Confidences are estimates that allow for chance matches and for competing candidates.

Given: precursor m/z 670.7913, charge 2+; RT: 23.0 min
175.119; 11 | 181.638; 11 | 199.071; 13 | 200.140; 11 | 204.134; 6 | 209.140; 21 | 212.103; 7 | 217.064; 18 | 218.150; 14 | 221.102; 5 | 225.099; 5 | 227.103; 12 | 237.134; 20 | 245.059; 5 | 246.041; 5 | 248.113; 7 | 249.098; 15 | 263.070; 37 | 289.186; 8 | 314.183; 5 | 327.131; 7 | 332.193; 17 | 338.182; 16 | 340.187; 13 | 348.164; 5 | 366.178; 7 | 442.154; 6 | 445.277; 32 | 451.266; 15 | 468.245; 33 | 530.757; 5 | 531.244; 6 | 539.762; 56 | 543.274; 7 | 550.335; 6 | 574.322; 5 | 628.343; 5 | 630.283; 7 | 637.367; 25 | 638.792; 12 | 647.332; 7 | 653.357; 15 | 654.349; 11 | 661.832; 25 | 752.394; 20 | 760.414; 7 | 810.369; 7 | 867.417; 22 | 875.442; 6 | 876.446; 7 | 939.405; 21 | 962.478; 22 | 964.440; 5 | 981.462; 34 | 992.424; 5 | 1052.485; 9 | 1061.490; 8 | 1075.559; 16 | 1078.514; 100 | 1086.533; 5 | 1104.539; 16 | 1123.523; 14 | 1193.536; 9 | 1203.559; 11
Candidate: M[+15.9949]DPNDDSVIYR
Conf.: almost certain
Modifications: oxidation on M1; Molecular formula: C55H85N15O22S; Calculated monoisotopic mass: 1339.5714 Da; Mass error: -2.5 ppm; Intensity explained: 48%; Bond coverage: 10 of 10; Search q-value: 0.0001; From protein: Very long-chain fatty acid transport protein (FAT1, P38225); Location: 437-447; Species: Saccharomyces cerevisiae; Measured neutral mass: 1339.568 Da; Order taken from the database: none
Explained peaks: y1 175.119, b2-CH4SO 199.071, internal PN 212.103, b2-H2O 245.059, b2 263.070, internal DPN 327.131, y2 338.182, internal DPND 442.154, y3 451.266, y9-H2O++ 530.757, y9-NH3++ 531.244, y9++ 539.762, y4 550.335, y5 637.367, precursor-CH4SO++ 638.792, y6 752.394, y7 867.417, b9-CH4SO 939.405, y8-NH3 964.440, y8 981.462, y9-NH3 1061.490, y9 1078.514, y10 1193.536

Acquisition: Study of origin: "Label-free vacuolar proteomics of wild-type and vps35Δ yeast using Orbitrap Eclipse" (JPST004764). Source organism: Saccharomyces cerevisiae. Sample conditions: strain: BY4741; material: isolated vacuoles; genotype: vps35 deletion; time: stationary phase. Cleavage enzyme: trypsin. Fragmentation: HCD; instrument: Orbitrap Eclipse.